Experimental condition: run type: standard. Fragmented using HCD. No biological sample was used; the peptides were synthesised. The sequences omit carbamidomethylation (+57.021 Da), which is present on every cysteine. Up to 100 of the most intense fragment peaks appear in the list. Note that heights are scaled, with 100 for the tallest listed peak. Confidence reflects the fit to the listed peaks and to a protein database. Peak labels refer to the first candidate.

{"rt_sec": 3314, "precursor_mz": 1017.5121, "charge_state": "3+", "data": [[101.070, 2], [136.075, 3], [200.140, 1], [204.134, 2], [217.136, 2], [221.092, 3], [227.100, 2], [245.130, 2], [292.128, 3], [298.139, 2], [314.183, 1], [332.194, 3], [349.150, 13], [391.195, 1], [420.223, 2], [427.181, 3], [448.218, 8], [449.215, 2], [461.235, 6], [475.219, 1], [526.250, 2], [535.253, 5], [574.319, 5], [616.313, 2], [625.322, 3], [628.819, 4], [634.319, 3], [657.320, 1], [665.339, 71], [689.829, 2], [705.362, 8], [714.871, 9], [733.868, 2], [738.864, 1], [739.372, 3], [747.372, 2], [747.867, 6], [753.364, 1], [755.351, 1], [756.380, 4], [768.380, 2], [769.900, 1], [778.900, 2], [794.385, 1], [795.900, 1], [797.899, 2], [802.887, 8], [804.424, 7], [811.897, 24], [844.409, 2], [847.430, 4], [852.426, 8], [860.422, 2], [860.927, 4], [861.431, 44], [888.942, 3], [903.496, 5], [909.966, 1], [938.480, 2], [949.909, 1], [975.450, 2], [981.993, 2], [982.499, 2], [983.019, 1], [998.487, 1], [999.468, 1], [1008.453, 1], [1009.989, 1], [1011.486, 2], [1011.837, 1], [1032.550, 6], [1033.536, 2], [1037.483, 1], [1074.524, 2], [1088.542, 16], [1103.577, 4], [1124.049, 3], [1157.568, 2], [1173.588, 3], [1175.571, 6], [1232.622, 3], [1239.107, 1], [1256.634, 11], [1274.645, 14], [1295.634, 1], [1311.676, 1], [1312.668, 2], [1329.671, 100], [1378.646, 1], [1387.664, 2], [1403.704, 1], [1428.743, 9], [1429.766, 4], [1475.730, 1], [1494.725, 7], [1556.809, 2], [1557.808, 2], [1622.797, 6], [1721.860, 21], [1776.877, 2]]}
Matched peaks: 204.134 y2 +GK; 332.194 y3 +Q; 461.235 y4 +E; 574.319 y5 +L; 705.362 y6 +M; 804.424 y7 +V; 903.496 y8 +V; 1032.550 y9 +E; 1103.577 y10 +A; 1232.622 y11 +E; 1329.671 y12 +P; 665.339 y12(2+); 1428.743 y13 +V; 714.871 y13(2+); 1556.809 y14 +Q; 778.900 y14(2+); 860.422 y15(2+) +Y; 1776.877 y16 +G; 888.942 y16(2+); 938.480 y17(2+) +V; 981.993 y18(2+) +S; 1403.704 y25(2+); 245.130 b2 +ML; 475.219 b4 +ET; 975.450 b8; 1088.542 b9 +L; 1175.571 b10 +S; 1274.645 b11 +V; 1494.725 b13 +GY; 747.867 b13(2+); 1622.797 b14 +Q; 811.897 b14(2+); 1721.860 b15 +V; 861.431 b15(2+); 909.966 b16(2+) +P; 1009.989 b18(2+) +EA; 1074.524 b19(2+) +E; 1124.049 b20(2+) +V; 1173.588 b21(2+) +V; 1239.107 b22(2+) +M; 1295.634 b23(2+) +L; 314.183 y3-18; 1311.676 y12-18; 769.900 y14-18(2+); 1157.568 b10-18; 1256.634 b11-18; 628.819 b11-18(2+); 657.320 b12-18(2+); 738.864 b13-18(2+); 802.887 b14-18(2+); 852.426 b15-18(2+); 217.136 a2; 1011.837 p-17(3+); 221.092 GY internal; 227.100 PE internal; 292.128 YQ internal; 298.139 PEA internal; 349.150 GYQ internal; 391.195 YQV internal; 427.181 PEAE internal; 448.218 VGYQ internal; 526.250 PEAEV internal; 625.322 PEAEVV internal; 101.070 imm. Q; 136.075 imm. Y; 860.927 y15(2+) M+1; 982.499 y18(2+) M+1; 1557.808 y14 M+1
Ranked matches:
* MLETYSHLLSVGYQVPEAEVVMLEQGK (99%)
Chemical formula: C136H216N32O43S2
Calculated monoisotopic mass: 3049.5140 Da
Precursor mass error: +0.1 ppm
Share of listed intensity explained: 89%
Order not fixed by the main ion series: M1-L2, E3-T4, Y5-L8, G26-K27